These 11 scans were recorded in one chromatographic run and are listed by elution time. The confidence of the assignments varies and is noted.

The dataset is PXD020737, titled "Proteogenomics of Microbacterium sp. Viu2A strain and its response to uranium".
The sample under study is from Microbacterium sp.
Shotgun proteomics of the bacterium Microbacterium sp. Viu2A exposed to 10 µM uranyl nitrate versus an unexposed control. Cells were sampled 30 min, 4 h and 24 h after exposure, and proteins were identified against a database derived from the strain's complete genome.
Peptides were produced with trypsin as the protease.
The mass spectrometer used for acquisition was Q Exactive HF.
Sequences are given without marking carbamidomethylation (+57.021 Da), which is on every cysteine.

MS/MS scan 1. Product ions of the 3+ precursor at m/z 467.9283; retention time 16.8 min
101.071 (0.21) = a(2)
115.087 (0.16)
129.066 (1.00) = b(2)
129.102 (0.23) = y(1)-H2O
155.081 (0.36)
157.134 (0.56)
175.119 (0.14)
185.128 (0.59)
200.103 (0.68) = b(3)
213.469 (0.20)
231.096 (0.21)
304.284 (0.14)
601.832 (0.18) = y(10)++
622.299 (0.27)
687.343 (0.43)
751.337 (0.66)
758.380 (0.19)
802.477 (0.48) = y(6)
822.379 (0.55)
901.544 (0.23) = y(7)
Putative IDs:
1. AGAATEVELKERK | 0.90

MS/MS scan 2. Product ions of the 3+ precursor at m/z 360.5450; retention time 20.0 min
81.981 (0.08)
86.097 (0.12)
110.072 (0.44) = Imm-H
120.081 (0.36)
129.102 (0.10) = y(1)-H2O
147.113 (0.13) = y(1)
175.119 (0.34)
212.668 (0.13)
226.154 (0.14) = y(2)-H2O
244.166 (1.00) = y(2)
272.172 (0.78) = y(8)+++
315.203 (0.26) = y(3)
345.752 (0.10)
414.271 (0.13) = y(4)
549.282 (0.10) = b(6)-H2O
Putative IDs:
1. AGHTVTVVAPK | 0.90

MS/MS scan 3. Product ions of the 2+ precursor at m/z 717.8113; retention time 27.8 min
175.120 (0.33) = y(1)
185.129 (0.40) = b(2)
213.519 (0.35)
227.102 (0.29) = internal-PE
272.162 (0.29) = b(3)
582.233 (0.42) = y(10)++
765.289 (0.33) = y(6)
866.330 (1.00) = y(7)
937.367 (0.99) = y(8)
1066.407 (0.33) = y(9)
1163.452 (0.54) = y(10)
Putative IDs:
1. LASPEATDADCER | 0.99

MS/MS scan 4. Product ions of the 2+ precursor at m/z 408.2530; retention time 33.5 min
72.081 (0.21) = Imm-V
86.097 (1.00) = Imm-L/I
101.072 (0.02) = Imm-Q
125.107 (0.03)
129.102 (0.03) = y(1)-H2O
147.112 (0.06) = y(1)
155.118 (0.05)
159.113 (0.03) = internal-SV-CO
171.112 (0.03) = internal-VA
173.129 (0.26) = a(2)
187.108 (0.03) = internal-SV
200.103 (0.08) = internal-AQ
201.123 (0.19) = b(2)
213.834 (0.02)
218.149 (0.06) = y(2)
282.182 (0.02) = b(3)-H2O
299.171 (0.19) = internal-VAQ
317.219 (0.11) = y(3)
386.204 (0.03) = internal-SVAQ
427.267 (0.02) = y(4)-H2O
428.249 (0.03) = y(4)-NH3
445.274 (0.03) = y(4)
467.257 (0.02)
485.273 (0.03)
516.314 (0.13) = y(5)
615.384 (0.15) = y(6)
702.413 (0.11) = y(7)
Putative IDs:
1. LSVAQVAK | 0.99

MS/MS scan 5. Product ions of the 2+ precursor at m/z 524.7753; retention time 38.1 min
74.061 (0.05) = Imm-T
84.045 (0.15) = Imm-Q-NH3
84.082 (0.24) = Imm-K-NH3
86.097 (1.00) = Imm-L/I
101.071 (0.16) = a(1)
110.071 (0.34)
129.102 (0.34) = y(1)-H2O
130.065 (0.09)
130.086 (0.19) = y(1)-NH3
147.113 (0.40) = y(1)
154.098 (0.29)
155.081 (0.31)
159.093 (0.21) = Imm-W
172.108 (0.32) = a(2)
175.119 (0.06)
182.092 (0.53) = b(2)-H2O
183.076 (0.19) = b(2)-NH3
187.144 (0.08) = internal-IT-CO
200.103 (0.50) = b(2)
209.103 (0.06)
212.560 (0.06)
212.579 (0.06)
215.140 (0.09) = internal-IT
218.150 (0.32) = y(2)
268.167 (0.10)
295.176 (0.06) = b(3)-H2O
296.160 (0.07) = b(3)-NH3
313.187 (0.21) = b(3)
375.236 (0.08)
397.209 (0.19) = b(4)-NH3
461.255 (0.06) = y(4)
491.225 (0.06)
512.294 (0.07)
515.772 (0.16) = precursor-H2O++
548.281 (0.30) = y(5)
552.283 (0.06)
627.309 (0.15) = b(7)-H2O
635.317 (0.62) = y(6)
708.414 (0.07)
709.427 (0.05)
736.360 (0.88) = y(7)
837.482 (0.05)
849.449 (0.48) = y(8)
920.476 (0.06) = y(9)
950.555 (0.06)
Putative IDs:
1. QAITSSGWAK | 0.99

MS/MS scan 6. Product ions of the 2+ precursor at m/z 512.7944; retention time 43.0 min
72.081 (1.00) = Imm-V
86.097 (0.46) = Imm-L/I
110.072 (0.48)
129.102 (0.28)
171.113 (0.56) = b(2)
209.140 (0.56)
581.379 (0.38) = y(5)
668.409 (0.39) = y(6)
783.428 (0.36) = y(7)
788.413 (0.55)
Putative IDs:
1. VAADSPIPVR | 0.90

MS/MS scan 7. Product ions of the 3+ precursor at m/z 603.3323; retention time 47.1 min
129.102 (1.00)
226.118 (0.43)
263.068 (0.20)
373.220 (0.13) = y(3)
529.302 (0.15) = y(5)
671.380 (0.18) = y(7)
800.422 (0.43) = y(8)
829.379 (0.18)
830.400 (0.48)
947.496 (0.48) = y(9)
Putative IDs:
1. VNKPLTAHFEAAGVTPR | 0.90

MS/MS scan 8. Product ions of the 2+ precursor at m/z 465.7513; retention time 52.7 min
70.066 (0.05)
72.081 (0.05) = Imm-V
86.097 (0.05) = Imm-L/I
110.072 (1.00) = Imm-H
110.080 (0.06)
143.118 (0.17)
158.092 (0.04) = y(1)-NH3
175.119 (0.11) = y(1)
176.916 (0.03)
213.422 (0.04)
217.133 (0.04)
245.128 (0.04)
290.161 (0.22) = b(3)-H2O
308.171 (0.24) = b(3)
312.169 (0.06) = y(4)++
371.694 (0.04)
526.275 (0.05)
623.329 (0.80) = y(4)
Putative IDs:
1. HLGWVYR | 0.40

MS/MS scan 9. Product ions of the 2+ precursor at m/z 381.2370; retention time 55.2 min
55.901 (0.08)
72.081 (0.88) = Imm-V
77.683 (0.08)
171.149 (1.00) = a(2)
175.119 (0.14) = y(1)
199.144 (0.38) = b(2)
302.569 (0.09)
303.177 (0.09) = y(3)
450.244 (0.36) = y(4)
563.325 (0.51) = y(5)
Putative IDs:
1. VVLFGAR | 0.99

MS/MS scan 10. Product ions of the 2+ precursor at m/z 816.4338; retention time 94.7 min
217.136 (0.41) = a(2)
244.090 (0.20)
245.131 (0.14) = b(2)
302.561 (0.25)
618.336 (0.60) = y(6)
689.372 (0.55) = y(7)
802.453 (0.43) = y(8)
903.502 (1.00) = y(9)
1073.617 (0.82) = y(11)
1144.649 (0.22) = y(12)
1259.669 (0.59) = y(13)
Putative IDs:
1. MLQDAGITIAPFAGAR | 0.99

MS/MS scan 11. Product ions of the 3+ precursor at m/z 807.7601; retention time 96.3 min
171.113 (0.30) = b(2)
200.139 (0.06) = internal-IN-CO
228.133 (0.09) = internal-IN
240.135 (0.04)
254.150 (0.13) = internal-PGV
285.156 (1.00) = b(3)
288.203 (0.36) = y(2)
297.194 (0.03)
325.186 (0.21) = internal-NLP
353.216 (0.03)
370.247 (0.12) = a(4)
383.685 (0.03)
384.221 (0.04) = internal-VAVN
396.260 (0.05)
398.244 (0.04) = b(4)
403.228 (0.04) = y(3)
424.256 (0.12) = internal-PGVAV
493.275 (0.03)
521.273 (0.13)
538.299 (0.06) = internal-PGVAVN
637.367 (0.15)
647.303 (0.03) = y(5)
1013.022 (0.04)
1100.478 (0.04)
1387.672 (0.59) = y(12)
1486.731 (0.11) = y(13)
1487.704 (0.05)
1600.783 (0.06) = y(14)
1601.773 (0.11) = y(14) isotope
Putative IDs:
1. GINLPGVAVNVPALSEKDEDDLR | 0.90